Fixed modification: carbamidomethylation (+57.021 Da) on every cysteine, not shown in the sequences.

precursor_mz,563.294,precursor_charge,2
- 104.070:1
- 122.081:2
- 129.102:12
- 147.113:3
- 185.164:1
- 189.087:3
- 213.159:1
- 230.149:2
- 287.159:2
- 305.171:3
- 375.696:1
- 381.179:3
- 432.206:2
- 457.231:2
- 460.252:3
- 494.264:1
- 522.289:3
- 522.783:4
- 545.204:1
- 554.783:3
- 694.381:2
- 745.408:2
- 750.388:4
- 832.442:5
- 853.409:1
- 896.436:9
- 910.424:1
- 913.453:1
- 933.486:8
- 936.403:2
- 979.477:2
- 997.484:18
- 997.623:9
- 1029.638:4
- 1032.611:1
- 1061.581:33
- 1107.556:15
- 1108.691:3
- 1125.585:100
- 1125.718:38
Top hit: KTSDSLLSM(ox)K
Reliability: near certain, 99%
Mods: oxidation on M9
Calculated mass: 1124.5747 Da
Share of listed intensity explained: 55%
Protein match: Fanconi anemia group I protein (FANCI, Q9NVI1)
Protein positions: 799-808
Stretches of unproven order: S3-D4, S5-L6
Ions assigned:
ion	m/z
y1	147.113
y3	381.179
y4	494.264
y6	694.381
y8	896.436
y9	997.484
b2	230.149
b4	432.206
b7	745.408
b8	832.442
b9	979.477
y1-H2O	129.102
y9-CH4SO	933.486
parent-NH3++	554.783
parent	1125.585

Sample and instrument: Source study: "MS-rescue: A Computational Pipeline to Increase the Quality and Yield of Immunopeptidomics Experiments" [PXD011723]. The sample derives from Homo sapiens. Recorded for this sample: strain: Jurkat; material: cells; health: T-cell acute lymphoblastic leukemia; treatment: lysis with sodium deoxycholate; dose: 0.25% (w/v); extract: HLA class I immunoprecipitation (W6/32); fraction: pooled odd fractions. No protease was used to prepare these peptides. The measurements were made on Orbitrap Fusion Lumos.